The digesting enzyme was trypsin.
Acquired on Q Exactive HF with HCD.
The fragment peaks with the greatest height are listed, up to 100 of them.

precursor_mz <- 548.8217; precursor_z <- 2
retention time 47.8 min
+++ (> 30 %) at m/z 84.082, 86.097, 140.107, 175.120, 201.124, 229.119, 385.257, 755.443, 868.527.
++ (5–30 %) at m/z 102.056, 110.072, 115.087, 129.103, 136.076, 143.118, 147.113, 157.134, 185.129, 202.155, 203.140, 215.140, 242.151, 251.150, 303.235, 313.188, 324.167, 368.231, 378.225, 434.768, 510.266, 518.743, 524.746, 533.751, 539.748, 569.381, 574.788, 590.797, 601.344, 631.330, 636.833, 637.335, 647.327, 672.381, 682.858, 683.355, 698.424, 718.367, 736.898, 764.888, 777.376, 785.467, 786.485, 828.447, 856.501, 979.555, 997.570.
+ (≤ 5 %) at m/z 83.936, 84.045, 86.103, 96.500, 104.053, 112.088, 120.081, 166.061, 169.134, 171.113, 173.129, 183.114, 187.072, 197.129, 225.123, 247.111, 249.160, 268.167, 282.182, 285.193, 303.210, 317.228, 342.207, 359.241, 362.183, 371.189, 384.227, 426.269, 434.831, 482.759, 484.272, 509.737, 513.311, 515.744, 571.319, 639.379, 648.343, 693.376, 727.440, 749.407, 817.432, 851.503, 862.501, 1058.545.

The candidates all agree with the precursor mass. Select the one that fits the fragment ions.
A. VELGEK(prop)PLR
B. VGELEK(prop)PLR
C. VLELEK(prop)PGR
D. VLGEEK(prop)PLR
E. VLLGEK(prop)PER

Best fit: A

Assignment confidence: 90%
Peaks accounted for: 86.10 imm L/I, 755.44 y6, 868.53 y7, 229.12 b2, 201.12 a2, 385.26 y3, 175.12 y1, 569.38 y4, 434.77 y7^2+, 997.57 y8, 698.42 y5, 102.06 imm E, 143.12 int LG-28, 378.23 y6^2+, 368.23 y3-17, 979.56 y8-18, 171.11 int LG, 84.05 imm E-18, 285.19 y4^2+, 851.50 y7-17, 112.09 imm R-17, 282.18 int K(prop)P, 187.07 int GE, 342.21 b3